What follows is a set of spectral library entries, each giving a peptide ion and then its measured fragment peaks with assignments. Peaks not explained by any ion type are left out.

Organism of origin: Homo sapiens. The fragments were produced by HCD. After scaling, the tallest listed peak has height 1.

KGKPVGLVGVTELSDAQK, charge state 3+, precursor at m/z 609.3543
129.103 0.54 "y1-H2O"
130.087 0.08 "y1-NH3"
143.119 0.13 "int GL-CO"
147.114 0.16 "y1"
157.098 0.10 "int VG"
169.135 0.18 "int PV-CO"
171.113 0.07 "int GL"
186.125 0.09 "b2"
197.130 0.15 "int PV"
200.105 0.09 "int AQ"
201.125 0.07 "int VT"
203.067 0.07 "int SD"
203.104 0.20 "int TE-CO"
231.099 0.29 "int TE"
254.151 0.16 "int PVG"
257.163 0.09 "y2-H2O"
258.146 0.23 "y2-NH3"
274.105 0.08 "int SDA"
275.173 0.15 "y2"
314.220 0.31 "b3"
346.210 0.45 "y3"
367.236 0.19 "int PVGL"
387.190 0.09 "y7-NH3++"
402.164 0.07 "int SDAQ"
418.774 0.07 "b9++"
461.238 0.21 "y4"
466.302 0.09 "int PVGLV"
510.342 0.18 "b5"
523.325 0.08 "int PVGLVG"
548.271 0.73 "y5"
567.365 0.12 "b6"
661.356 1.00 "y6"
680.449 0.36 "b7"
772.388 0.17 "y7-H2O"
779.518 0.27 "b8"
790.399 0.45 "y7"
836.540 0.50 "b9"
891.446 0.93 "y8"
935.611 0.21 "b10"
990.517 0.09 "y9"
1029.533 0.08 "y10-H2O"
1047.535 0.36 "y10"
P(correct): 99%